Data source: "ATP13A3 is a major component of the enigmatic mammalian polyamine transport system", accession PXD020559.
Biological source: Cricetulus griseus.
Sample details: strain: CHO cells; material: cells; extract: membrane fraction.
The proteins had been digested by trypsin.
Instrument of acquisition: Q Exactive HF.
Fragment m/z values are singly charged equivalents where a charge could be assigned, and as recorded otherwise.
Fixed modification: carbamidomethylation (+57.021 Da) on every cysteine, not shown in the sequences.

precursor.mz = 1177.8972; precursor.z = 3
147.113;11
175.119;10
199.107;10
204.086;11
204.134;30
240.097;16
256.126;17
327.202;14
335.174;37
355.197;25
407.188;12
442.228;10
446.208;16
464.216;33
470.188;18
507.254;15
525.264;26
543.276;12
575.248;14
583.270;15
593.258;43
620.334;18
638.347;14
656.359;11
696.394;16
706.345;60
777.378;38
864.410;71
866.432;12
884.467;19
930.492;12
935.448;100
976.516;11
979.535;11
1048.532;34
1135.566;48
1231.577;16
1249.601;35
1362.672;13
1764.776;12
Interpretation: TSPTGVILDLWEAQQQDDGDLNSLASALEEMGK
Chance of being right: 0.99
Mods: none
Formula: C150H239N39O57S
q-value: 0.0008
Precursor neutral mass: 3530.670 Da
Fragment matches: y1 at 147.113; internal PT at 199.107; y2 at 204.134; y3 at 335.174; internal PTGV at 355.197; y4-H2O at 446.208; y4 at 464.216; b6-H2O at 525.264; b6 at 543.276; y5-H2O at 575.248; y5 at 593.258; b7-H2O at 638.347; b7 at 656.359; y6 at 706.345; y7 at 777.378; y8 at 864.410; b9 at 884.467; y9 at 935.448; b10-H2O at 979.535; y10 at 1048.532; y11 at 1135.566; y12 at 1249.601; y17 at 1764.776